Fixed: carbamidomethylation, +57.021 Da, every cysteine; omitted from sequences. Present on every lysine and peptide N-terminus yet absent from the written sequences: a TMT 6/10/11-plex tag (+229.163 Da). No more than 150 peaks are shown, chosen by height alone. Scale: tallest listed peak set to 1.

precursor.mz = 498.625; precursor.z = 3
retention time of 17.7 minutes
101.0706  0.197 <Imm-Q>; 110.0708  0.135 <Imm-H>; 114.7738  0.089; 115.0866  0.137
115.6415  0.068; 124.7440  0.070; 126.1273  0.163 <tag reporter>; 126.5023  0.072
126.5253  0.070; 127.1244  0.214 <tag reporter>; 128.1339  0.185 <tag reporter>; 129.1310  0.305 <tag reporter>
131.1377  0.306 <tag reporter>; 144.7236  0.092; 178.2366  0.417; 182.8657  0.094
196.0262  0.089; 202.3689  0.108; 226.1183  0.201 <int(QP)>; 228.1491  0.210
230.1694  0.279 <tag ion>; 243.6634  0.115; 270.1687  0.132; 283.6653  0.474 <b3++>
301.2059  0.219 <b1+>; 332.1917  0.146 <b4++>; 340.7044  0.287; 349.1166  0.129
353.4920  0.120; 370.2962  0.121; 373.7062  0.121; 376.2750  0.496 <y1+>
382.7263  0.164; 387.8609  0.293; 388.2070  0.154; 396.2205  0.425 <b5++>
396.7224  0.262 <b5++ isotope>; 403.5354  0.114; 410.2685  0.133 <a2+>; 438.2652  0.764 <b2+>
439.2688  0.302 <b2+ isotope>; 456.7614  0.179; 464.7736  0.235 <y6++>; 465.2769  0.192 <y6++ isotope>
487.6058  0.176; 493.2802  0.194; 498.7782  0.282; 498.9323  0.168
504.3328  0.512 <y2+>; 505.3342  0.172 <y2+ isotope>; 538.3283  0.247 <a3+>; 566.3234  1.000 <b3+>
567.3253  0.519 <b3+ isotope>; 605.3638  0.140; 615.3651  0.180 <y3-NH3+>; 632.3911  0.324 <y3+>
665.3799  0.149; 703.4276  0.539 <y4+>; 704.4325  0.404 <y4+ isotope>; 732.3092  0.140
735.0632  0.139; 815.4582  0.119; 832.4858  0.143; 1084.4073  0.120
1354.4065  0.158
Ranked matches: {"AHQPQAQQK": "99%"}
PTMs: only the fixed ones; Monoisotopic mass: 1492.8516 Da; Bond coverage: 8 of 8; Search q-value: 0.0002; Taxon: Felis catus; Precursor neutral mass: 1492.853 Da

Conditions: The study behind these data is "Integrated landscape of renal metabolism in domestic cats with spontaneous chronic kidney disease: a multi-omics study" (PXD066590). Sample organism: Felis catus. Conditions of this sample: material: kidney cortex. Protease: trypsin. Measurements were performed with Orbitrap Fusion Lumos as the instrument.